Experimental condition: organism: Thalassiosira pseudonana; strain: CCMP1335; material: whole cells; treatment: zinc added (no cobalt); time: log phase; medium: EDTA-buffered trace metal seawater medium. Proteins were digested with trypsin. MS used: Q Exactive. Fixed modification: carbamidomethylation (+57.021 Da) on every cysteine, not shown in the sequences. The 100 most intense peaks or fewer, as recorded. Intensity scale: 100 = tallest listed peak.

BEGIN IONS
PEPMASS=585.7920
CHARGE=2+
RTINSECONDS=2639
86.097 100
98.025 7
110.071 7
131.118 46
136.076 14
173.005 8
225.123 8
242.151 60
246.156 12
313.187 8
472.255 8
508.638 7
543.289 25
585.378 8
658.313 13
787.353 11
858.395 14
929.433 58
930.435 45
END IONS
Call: LQAAEDAPEAR (near certain, 99%)
Mass error: +1.5 ppm
Intensity explained: 79%
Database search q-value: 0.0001
Protein match: Peptidase M16C associated domain-containing protein (THAPSDRAFT_22863, B8C3L2)
Measured neutral mass: 1169.569 Da
Peak labels: 86.10 Imm-L/I, 225.12 b2-NH3, 242.15 b2, 246.16 y2, 313.19 b3, 472.26 y4, 543.29 y5, 658.31 y6, 787.35 y7, 858.40 y8, 929.43 y9, 930.44 y9 iso1